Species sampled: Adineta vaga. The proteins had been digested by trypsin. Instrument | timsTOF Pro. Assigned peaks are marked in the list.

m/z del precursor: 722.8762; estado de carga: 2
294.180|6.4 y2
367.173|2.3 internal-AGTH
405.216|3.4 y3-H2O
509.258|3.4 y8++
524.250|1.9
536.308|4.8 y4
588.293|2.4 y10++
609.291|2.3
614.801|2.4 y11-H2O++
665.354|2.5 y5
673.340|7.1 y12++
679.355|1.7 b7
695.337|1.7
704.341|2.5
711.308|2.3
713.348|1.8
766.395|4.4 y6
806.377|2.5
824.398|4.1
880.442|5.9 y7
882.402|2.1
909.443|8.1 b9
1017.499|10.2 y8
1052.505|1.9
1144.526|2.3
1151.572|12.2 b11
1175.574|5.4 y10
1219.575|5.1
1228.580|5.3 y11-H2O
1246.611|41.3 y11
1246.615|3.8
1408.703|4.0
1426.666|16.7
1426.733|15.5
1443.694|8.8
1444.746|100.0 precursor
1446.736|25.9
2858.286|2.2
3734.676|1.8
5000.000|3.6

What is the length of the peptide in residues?
The peptide is 13 residues long.

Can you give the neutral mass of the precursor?
With 1.00728 as the proton mass, (m/z − 1.00728) × 2 = 1443.738 Da.

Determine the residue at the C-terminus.
Lysine, written K.

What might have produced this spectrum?
VVAGTHNTELEFK
ID confidence: very high, 99%

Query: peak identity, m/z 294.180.
You are looking at y2 at m/z 294.180, which corresponds to the last 2 residues (FK), charge 1+.

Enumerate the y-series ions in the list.
y2, y4, y5, y6, y7, y8, y10, y11 and y12.

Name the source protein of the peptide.
Adenylate kinase 7 (BJG266_LOCUS29596, A0A815ZT70, Adineta steineri), residues 555 to 567; number of other genes with the same peptide: 5.

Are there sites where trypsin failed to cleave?
Count: 0.